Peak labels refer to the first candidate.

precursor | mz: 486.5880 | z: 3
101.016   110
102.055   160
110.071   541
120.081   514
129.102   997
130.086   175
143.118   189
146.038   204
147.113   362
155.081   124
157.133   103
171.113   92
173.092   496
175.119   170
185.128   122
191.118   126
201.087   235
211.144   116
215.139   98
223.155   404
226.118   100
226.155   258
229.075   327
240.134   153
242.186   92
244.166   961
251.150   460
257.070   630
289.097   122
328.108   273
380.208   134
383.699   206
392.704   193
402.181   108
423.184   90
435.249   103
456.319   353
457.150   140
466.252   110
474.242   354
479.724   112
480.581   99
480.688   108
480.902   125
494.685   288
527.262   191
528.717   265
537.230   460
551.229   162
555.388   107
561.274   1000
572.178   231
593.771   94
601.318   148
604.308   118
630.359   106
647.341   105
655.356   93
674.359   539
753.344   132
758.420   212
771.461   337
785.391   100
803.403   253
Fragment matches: 175.119 y1; 474.242 y4; 561.274 y5; 674.359 y6; 803.403 y7; 466.252 y8++; 604.308 y10++; 251.150 b2; 527.262 b4; 655.356 b5; 392.704 b6++; 785.391 y7-H2O; 380.208 b3-H2O; 383.699 b6-H2O++; 223.155 a2; 480.581 p-H2O+++; 102.055 E immonium; 110.071 H immonium; 120.081 F immonium
Candidates, best first:
* HLFEKELSGQNR (confidence 99%)
Elemental formula: C63H100N20O20
Error: -0.1 ppm
Cleavages seen: 7 of 11
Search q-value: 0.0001
Source protein: Ladinin-1 (Lad1, P57016)
Position in protein: 454-465
Organism: Mus musculus
Measured neutral mass: 1456.742 Da

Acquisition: The analysed material came from Mus musculus. The sample: material: keratinocytes; genotype: Cre-inducible TurboID-MAP3K1 transgenic. The protease used was trypsin. The instrument was Orbitrap Eclipse, and the fragmentation method was HCD.